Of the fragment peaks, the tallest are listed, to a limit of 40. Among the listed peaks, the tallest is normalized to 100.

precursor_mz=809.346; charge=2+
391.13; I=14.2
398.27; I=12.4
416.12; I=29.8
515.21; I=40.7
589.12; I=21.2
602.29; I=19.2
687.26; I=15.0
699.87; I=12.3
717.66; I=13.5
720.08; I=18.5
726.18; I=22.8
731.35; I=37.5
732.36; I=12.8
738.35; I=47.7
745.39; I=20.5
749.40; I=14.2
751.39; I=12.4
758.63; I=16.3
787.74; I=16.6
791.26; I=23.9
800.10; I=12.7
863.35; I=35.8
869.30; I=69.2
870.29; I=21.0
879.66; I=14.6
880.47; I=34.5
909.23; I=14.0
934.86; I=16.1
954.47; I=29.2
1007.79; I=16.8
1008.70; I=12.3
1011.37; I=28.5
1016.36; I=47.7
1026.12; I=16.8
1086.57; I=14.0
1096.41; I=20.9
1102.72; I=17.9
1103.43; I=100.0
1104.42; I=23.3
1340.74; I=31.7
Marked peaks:
391.13	y3
398.27	b3-H2O
416.12	b3
515.21	b4
602.29	b5
731.35	b6-H2O
732.36	b6-H2O isotope
738.35	y6
749.40	b6
863.35	b7-NH3
869.30	y7
870.29	y7 isotope
880.47	b7
1016.36	y8
1096.41	b9
1103.43	y9
1104.42	y9 isotope
1340.74	b11
Rank 1: DNWVSFMDTMLQM
Match confidence: very high, 99%
Intensity explained: 61%; Bonds covered: 8 of 12; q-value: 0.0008; Protein match: Fatty acid synthase (FASN, P49327); Species: Homo sapiens; Cleavage: one end was not made by the enzyme; Residues the ladder does not order: D1-W3, D8-T9, Q12-M13

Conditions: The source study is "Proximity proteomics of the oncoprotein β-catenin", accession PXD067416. In terms of species, the sample is from Homo sapiens. The sample: strain: HEK293T; material: cells, streptavidin pull-down of biotinylated proteins; treatment: biotin; dose: 50 µM biotin; time: 18 h biotin labelling; medium: DMEM with 10% fetal bovine serum. Digested with trypsin. Instrument: LTQ Orbitrap Velos (fragmentation by CID). The fragment scans are low resolution (about ±0.5 m/z).